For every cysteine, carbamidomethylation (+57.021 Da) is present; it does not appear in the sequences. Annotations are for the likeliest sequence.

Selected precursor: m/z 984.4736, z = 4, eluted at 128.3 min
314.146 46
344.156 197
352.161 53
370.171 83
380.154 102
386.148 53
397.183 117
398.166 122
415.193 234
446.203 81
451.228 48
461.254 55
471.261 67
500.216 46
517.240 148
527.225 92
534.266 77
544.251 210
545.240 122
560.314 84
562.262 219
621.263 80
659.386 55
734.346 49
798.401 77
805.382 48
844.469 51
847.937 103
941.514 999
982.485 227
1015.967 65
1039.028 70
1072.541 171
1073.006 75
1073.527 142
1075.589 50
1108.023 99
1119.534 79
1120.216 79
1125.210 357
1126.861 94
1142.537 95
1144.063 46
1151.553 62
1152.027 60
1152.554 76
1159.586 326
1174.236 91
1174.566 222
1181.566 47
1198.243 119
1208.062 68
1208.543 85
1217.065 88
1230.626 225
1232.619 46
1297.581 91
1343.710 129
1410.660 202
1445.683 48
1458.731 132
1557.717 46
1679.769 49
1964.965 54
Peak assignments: y9 (941.514), y30(3+) (1125.210), y11 (1159.586), b5 (415.193), y19(2+) (982.485), y12 (1230.626), y31(3+)+i (1174.566), b6 (562.262), b6-18 (544.251), b4 (344.156), y14 (1458.731), y13 (1343.710), b6-17 (545.240), b5-17 (398.166), b5-18 (397.183), y16(2+) (847.937), y31(3+) (1174.236), y5 (560.314), internal PGDVHD (621.263), y15(2+) (798.401), a6 (534.266), y20(2+) (1039.028), y9(2+) (471.261), y6 (659.386), internal DVH (352.161), internal PQC (386.148), y8 (844.469), b31-17(2+) (1679.769), internal GGQA (314.146)
Candidate: TGGQAFPQCVFDHWQVLPGDVHDLASMPGQVVANTR - 90%
Elemental formula: C173H260N50O52S2; Monoisotopic mass: 3933.8679 Da; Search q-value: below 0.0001; Measured neutral mass: 3933.865 Da; Residues the ladder does not order: T1-Q4, P7-V16, P18-D20, S26-M27, G29-Q30, V32-R36

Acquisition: The biological source of the sample is Nematostella vectensis. The protein sample was treated with trypsin for digestion. Acquisition: HCD on Q Exactive.